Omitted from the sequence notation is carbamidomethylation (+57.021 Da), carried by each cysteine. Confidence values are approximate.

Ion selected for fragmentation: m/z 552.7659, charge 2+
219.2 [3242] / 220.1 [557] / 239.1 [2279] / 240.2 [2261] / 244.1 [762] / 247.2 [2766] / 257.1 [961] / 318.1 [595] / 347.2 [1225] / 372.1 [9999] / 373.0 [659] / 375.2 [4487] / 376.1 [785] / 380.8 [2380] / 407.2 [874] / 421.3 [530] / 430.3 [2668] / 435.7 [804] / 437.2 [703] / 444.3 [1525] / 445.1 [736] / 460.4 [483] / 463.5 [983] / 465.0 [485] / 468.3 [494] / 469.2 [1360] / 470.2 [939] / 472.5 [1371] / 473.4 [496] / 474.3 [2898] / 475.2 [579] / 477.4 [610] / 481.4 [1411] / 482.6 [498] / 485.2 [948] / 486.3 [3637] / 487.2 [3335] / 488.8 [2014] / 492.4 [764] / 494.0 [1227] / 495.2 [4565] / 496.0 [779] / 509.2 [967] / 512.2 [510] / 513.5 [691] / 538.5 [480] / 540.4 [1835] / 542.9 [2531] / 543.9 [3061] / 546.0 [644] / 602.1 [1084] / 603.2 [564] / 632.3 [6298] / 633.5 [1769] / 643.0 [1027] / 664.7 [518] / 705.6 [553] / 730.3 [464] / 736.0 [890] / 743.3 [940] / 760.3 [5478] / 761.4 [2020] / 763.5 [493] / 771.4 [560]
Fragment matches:
y4	602.1
y5 +K	730.3
b2 +FV	247.2
b3 +Q	375.2
b6 +KPY	763.5
y2-H3PO4	244.1
y3-H3PO4	407.2
y5-H3PO4	632.3
y6-H3PO4	760.3
b4-H2O	485.2
a2	219.2
a3	347.2
parent-H2O++	543.9
b3 isotope	376.1
y4 isotope	603.2
y5-H3PO4 isotope	633.5
y6-H3PO4 isotope	761.4
Proposed peptide: FVQKPYS(ph)R (99%)
PTMs: phosphorylation on S7 | Molecular formula: C48H74N13O15P | Calculated mass: 1103.5165 Da | Species: Mus musculus

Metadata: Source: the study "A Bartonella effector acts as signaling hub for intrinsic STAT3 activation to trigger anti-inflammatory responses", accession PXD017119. The sample under study is from Mus musculus. Reduction/alkylation, Lys-C and trypsin digestion, C18 desalting, TiO2 phosphopeptide enrichment, LC-MS/MS on LTQ Orbitrap Elite. Sample details: strain: JAWS II; extract: TiO2 phosphopeptide enrichment. Tandem mass spectra were obtained on LTQ Orbitrap Elite. Low-resolution MS/MS; allow 0.5 m/z on fragment masses.